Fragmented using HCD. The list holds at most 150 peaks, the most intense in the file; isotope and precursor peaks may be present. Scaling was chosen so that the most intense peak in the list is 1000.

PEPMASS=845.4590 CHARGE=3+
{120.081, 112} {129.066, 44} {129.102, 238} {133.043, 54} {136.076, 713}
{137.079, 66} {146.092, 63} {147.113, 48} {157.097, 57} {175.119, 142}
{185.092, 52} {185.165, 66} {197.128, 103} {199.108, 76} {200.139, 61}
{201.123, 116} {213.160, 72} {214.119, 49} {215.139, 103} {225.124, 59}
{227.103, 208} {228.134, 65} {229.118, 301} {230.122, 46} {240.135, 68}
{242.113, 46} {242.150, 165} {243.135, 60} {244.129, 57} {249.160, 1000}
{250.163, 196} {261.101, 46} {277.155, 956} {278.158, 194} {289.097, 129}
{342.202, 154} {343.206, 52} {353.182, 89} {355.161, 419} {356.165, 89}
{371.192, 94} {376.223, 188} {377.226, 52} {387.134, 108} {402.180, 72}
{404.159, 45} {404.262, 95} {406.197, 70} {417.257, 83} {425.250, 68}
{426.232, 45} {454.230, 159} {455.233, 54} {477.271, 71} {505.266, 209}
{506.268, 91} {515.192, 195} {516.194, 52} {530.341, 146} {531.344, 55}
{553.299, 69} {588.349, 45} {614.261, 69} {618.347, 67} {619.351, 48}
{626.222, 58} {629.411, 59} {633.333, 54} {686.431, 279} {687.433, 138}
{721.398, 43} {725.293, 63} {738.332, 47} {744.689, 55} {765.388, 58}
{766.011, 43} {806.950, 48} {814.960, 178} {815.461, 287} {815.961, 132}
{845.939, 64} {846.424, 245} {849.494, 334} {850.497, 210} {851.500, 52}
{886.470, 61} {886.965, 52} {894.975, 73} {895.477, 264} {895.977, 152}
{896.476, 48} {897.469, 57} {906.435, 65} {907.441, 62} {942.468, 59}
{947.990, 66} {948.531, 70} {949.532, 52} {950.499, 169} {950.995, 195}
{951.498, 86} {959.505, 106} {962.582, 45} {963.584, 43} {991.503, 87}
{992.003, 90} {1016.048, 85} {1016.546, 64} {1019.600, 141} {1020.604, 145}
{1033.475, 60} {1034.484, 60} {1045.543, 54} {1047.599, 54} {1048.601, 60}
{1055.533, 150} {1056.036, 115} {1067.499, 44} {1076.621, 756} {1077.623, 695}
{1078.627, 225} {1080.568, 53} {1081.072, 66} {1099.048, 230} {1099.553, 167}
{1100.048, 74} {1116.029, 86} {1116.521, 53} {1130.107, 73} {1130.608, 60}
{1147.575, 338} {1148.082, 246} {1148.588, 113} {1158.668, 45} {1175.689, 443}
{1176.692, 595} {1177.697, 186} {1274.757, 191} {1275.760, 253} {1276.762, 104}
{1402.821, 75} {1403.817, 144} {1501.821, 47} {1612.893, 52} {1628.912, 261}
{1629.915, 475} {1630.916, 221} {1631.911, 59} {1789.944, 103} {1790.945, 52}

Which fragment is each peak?
129.10 y1-H2O | 133.04 immonium C(cam) | 136.08 immonium Y | 137.08 immonium Y iso1 | 147.11 y1 | 157.10 int VG | 185.17 int LV-CO | 199.11 int PE-CO | 200.14 int QV-CO | 201.12 int VE-CO | 213.16 int LV | 214.12 int VGG | 215.14 int EI-CO | 225.12 int EI-H2O | 227.10 int PE | 228.13 int QV | 229.12 int VE | 230.12 int VE iso1 | 242.15 int IQ | 243.14 int EI | 249.16 a2 | 250.16 a2 iso1 | 261.10 int QC(+57.02)-CO | 277.16 b2 | 278.16 b2 iso1 | 289.10 int QC(+57.02) | 342.20 int LVE | 343.21 int LVE iso1 | 353.18 int EIQ-H2O | 355.16 int PEQ | 356.17 int PEQ iso1 | 371.19 int EIQ | 376.22 b3 | 377.23 b3 iso1 | 387.13 int C(+57.02)PE | 402.18 int IQC(+57.02) | 417.26 y3 | 425.25 y7^2+ | 454.23 int PEQV | 455.23 int PEQV iso1 | 477.27 a4 | 505.27 b4 | 506.27 b4 iso1 | 515.19 int QC(+57.02)PE | 516.19 int QC(+57.02)PE iso1 | 530.34 y4 | 531.34 y4 iso1 | 553.30 int PEQVV | 588.35 y11^2+ | 618.35 b5 | 619.35 b5 iso1 | 629.41 y5 | 686.43 y6 | 687.43 y6 iso1 | 814.96 y15^2+ | 815.46 y15^2+ iso1 | 815.96 y15^2+ iso2 | 849.49 y7 | 850.50 y7 iso1 | 851.50 y7 iso2 | 886.47 y16-NH3^2+ | 886.97 y16-NH3^2+ iso1 | 894.98 y16^2+ | 906.44 b7 | 907.44 b7 iso1 | 950.50 y17-NH3^2+ | 951.00 y17-NH3^2+ iso1 | 951.50 y17-NH3^2+ iso2 | 962.58 y8 | 963.58 y8 iso1 | 1019.60 y9 | 1020.60 y9 iso1 | 1076.62 y10 | 1077.62 y10 iso1 | 1078.63 y10 iso2 | 1158.67 y11-NH3 | 1175.69 y11 | 1176.69 y11 iso1 | 1177.70 y11 iso2 | 1274.76 y12 | 1275.76 y12 iso1 | 1276.76 y12 iso2 | 1402.82 y13 | 1628.91 y15 | 1629.92 y15 iso1 | 1630.92 y15 iso2 | 1631.91 y15 iso3

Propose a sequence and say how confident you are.
YLVEIQC(+57.02)PEQVVGGIYGVLNRK
Match confidence: fairly confident

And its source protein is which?
Elongation factor 2 (EEF2, P13639), residues 745 to 766.

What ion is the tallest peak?
The peak at m/z 249.160 belongs to a2, i.e. the first 2 residues (YL), charge 1+, minus CO.

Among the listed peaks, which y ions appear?
y1, y3, y4, y5, y6, y7, y8, y9, y10, y11, y12, y13, y15 and y16.

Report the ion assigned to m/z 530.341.
Peak m/z 530.341 -> y4: the last 4 residues (LNRK), charge 1+.